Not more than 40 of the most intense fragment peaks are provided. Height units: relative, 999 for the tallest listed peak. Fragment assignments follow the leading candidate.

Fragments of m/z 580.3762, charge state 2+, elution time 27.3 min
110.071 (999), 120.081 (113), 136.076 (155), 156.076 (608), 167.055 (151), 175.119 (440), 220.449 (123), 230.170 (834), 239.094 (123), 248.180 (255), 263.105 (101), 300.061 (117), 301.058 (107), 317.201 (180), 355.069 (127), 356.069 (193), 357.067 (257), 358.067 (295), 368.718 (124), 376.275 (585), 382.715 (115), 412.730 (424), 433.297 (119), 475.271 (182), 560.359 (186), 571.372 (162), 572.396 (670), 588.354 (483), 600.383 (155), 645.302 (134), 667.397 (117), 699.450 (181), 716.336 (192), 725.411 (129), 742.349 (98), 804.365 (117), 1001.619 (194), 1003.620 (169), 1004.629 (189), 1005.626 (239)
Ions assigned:
m/z 376.275: y1+
m/z 572.396: y3+
m/z 317.201: b1+
m/z 475.271: b3+
m/z 588.354: b4+
m/z 667.397: b5-H2O+
m/z 560.359: a4+
m/z 571.372: precursor-H2O++
m/z 230.170: tag ion
Putative peptide: (tmt)-STGLPVK(tmt)
Confidence: high
PTMs: a TMT 6/10/11-plex tag on the N-terminus and a TMT 6/10/11-plex tag on K7
Chemical formula: C47[13C]8H96N10[15N]2O14
Calculated monoisotopic mass: 1158.7378 Da
Error: +0.0 ppm
Matched intensity: 34%
Precursor neutral mass: 1158.738 Da
Looks chimeric with: (tmt)-DEGNAVSHVQLLAR, 3+, precursor 579.99. Ions: y1+ 175.119, y5+ 600.383, b4+ 645.302, y6+ 699.450, b5+ 716.336

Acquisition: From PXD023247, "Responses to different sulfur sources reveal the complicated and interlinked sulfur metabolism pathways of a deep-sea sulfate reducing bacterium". The biological material was derived from Oceanidesulfovibrio marinus. Recorded for this sample: run type: fraction series; strain: CS1; material: cells. Digestion protease: trypsin. For these measurements the instrument was Q Exactive Plus and fragmentation was done by HCD.